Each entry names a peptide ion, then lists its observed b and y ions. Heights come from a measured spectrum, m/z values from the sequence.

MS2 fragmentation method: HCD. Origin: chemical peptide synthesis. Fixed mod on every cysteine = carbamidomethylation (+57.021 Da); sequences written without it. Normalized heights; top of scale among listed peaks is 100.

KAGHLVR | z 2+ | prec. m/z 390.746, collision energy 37
```text
x 175.119 | y 44 | annotation y1
x 200.139 | y 2 | annotation b2
x 257.161 | y 5 | annotation b3
x 262.669 | y 17 | annotation y4(2+)
x 274.187 | y 16 | annotation y2
x 291.180 | y 11 | annotation y5(2+)
x 326.698 | y 5 | annotation y6(2+)
x 387.271 | y 32 | annotation y3
x 394.220 | y 2 | annotation b4
x 507.304 | y 6 | annotation b5
x 524.330 | y 15 | annotation y4
x 581.352 | y 57 | annotation y5
x 652.389 | y 100 | annotation y6
```

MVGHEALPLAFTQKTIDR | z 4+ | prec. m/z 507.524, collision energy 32
```text
x 175.119 | y 24 | annotation y1
x 231.116 | y 5 | annotation b2
x 252.642 | y 1 | annotation y4(2+)
x 277.623 | y 5 | annotation b5(2+)
x 290.146 | y 4 | annotation y2
x 313.142 | y 11 | annotation b6(2+)
x 316.690 | y 1 | annotation y5(2+)
x 369.684 | y 1 | annotation b7(2+)
x 380.719 | y 1 | annotation y6(2+)
x 403.230 | y 8 | annotation y3
x 418.210 | y 8 | annotation b8(2+)
x 430.579 | y 51 | annotation y11(3+)
x 431.243 | y 24 | annotation y7(2+)
x 504.278 | y 25 | annotation y4
x 504.777 | y 19 | annotation y8(2+)
x 540.296 | y 65 | annotation y9(2+)
x 554.239 | y 8 | annotation b5
x 580.653 | y 7 | annotation y15(3+)
x 596.838 | y 35 | annotation y10(2+)
x 599.660 | y 13 | annotation y16(3+)
x 625.276 | y 49 | annotation b6
x 632.373 | y 18 | annotation y5
x 632.683 | y 15 | annotation y17(3+)
x 645.364 | y 100 | annotation y11(2+)
x 701.906 | y 5 | annotation y12(2+)
x 737.425 | y 4 | annotation y13(2+)
x 738.360 | y 30 | annotation b7
x 760.431 | y 10 | annotation y6
x 801.946 | y 4 | annotation y14(2+)
x 861.479 | y 14 | annotation y7
x 1008.547 | y 8 | annotation y8
x 1019.534 | y 1 | annotation b10
x 1079.584 | y 11 | annotation y9
x 1192.668 | y 2 | annotation y10
x 1289.721 | y 1 | annotation y11
```

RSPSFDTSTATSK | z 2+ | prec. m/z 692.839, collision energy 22
```text
x 147.113 | y 28 | annotation y1
x 234.145 | y 59 | annotation y2
x 244.140 | y 16 | annotation b2
x 335.193 | y 39 | annotation y3
x 406.230 | y 16 | annotation y4
x 507.277 | y 10 | annotation y5
x 525.746 | y 5 | annotation b10(2+)
x 571.272 | y 19 | annotation y11(2+)
x 576.270 | y 15 | annotation b11(2+)
x 594.309 | y 11 | annotation y6
x 619.786 | y 5 | annotation b12(2+)
x 690.321 | y 100 | annotation b6
x 695.357 | y 89 | annotation y7
x 791.368 | y 6 | annotation b7
x 810.384 | y 6 | annotation y8
x 878.400 | y 9 | annotation b8
x 979.448 | y 13 | annotation b9
x 1050.485 | y 28 | annotation b10
x 1151.533 | y 38 | annotation b11
x 1238.565 | y 27 | annotation b12
```

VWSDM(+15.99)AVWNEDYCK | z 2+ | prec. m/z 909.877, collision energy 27
```text
x 147.113 | y 4 | annotation y1
x 286.155 | y 36 | annotation b2
x 307.143 | y 19 | annotation y2
x 373.187 | y 5 | annotation b3
x 470.207 | y 18 | annotation y3
x 488.214 | y 6 | annotation b4
x 585.234 | y 17 | annotation y4
x 635.249 | y 5 | annotation b5
x 666.273 | y 1 | annotation y10(2+)
x 706.286 | y 21 | annotation b6
x 714.276 | y 13 | annotation y5
x 805.355 | y 12 | annotation b7
x 828.319 | y 38 | annotation y6
x 860.343 | y 11 | annotation y13(2+)
x 991.434 | y 3 | annotation b8
x 1014.399 | y 100 | annotation y7
x 1113.467 | y 37 | annotation y8
x 1184.504 | y 26 | annotation y9
x 1234.520 | y 1 | annotation b10
x 1331.539 | y 11 | annotation y10
x 1446.566 | y 14 | annotation y11
x 1533.599 | y 50 | annotation y12
```

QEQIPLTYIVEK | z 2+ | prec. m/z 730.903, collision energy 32
```text
x 147.113 | y 6 | annotation y1
x 258.108 | y 24 | annotation b2
x 276.155 | y 8 | annotation y2
x 375.224 | y 13 | annotation y3
x 386.167 | y 41 | annotation b3
x 481.781 | y 10 | annotation y8(2+)
x 488.308 | y 9 | annotation y4
x 499.251 | y 5 | annotation b4
x 538.324 | y 1 | annotation y9(2+)
x 651.371 | y 8 | annotation y5
x 752.419 | y 12 | annotation y6
x 810.436 | y 1 | annotation b7
x 865.503 | y 4 | annotation y7
x 962.556 | y 100 | annotation y8
x 973.499 | y 1 | annotation b8
x 1075.640 | y 9 | annotation y9
x 1203.698 | y 6 | annotation y10
x 1314.694 | y 1 | annotation b11
x 1332.741 | y 1 | annotation y11
```

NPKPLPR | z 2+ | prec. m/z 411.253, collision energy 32
```text
x 175.119 | y 2 | annotation y1
x 212.103 | y 2 | annotation b2
x 241.658 | y 2 | annotation y4(2+)
x 272.172 | y 5 | annotation y2
x 305.705 | y 5 | annotation y5(2+)
x 340.198 | y 1 | annotation b3
x 354.232 | y 9 | annotation y6(2+)
x 385.256 | y 2 | annotation y3
x 482.309 | y 100 | annotation y4
x 550.335 | y 1 | annotation b5
x 610.404 | y 9 | annotation y5
x 707.456 | y 4 | annotation y6
```